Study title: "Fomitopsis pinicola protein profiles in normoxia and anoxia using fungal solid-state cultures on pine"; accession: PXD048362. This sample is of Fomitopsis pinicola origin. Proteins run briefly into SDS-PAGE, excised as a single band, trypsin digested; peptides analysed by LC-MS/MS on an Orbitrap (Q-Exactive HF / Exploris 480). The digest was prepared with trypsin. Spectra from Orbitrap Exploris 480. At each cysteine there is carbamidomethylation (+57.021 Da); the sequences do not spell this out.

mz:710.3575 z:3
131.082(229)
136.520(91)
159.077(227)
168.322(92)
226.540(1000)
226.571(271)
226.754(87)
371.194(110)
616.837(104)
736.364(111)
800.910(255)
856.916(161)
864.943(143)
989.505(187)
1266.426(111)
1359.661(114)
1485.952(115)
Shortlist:
1. SALEQLQNQQAEDNRGISK (high, 90%)
Elemental formula: C86H145N29O34 | Monoisotopic mass: 2128.0509 Da | Precursor mass error: -0.1 ppm | Matched intensity: 37% | Source protein: Structural maintenance of chromosomes protein (FOMPIDRAFT_1037945, S8DX93) | Location: 896-914 | Residues the ladder does not order: S1-A2, L3-E4, L6-Q7, N8-Q10, A11-K19
Fragment assignments:
  800.910 y14++
  131.082 a2+
  159.077 b2+
  989.505 y9+
  864.943 y15++
  1359.661 y12+
  371.194 int(LEQ)